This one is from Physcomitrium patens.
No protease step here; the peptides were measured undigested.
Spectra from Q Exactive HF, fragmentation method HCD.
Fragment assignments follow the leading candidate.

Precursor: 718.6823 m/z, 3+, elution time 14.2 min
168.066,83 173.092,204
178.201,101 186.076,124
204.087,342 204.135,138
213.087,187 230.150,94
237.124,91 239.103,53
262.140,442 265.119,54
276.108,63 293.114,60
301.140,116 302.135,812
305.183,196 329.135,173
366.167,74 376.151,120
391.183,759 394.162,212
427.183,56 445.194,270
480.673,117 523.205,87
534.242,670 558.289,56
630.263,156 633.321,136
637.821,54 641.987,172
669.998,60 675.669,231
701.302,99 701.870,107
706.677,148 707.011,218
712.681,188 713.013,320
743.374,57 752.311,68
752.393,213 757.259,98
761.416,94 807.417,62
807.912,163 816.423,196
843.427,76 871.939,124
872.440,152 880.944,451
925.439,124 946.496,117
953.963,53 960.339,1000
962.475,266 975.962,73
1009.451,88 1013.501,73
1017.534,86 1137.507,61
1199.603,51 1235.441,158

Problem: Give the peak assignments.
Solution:
  880.944 y16++
  713.013 parent-NH3+++
  962.475 y17++
  675.669 y18+++
  752.393 y14++
  394.162 b3
  305.183 y3
  816.423 y15++
  712.681 parent-H2O+++
  213.087 b2-H2O
  641.987 y17+++
  807.912 y15-NH3++
  872.440 y16-H2O++ isotope
  204.135 y2
  633.321 y6
  925.439 b16++
  871.939 y16-H2O++
  376.151 b3-H2O
  946.496 y9
  701.870 y13++
  761.416 y7
  1009.451 b8
  523.205 b4
  1017.534 y10
  366.167 a3
  975.962 b17++
  752.311 b6
  807.417 y15-H2O++
  1137.507 b9
  637.821 y12++
  953.963 y17-NH3++

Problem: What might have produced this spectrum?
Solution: (ac)-STYEQTKEQAGQKAQETKG
Confidence: 0.99
Other candidates: none in contention